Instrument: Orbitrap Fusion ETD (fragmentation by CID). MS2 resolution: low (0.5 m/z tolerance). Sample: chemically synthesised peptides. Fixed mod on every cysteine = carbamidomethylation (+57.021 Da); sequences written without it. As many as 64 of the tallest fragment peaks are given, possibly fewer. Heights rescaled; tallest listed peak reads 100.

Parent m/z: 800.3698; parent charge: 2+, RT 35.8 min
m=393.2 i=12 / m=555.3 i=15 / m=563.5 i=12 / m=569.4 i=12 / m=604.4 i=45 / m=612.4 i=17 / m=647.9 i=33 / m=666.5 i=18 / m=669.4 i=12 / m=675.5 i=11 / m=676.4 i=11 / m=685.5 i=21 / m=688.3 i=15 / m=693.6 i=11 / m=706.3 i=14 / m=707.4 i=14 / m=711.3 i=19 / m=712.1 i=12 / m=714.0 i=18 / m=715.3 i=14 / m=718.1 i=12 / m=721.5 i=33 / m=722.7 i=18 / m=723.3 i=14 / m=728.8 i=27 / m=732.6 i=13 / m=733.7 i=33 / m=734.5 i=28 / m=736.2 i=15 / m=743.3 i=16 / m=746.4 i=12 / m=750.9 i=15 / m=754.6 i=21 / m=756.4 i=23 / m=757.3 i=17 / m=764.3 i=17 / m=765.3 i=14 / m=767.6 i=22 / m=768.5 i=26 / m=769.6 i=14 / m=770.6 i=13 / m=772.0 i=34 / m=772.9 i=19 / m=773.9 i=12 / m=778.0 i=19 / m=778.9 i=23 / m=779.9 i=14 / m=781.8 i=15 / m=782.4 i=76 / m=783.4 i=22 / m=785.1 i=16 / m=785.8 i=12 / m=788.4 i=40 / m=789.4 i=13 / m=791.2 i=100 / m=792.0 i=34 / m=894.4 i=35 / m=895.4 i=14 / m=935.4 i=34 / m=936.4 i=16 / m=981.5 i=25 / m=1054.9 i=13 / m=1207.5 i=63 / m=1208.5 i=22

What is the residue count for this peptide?
15 residues.

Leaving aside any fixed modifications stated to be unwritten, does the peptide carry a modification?
None to report.

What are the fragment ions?
precursor-H2O^2 = 791.2, y(11) = 1207.5, y(11)^2 = 604.4, y(8) = 894.4, y(12)^2 = 647.9, y(13)^2 = 721.5, y(9) = 981.5, y(11) isotope = 1208.5, b(7)-H2O = 688.3, y(8) isotope = 895.4, b(7) = 706.3, y(5) = 569.4, b(4) = 393.2

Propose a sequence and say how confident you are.
SAFSPESPDLDLHQG
Confidence: confident, 99%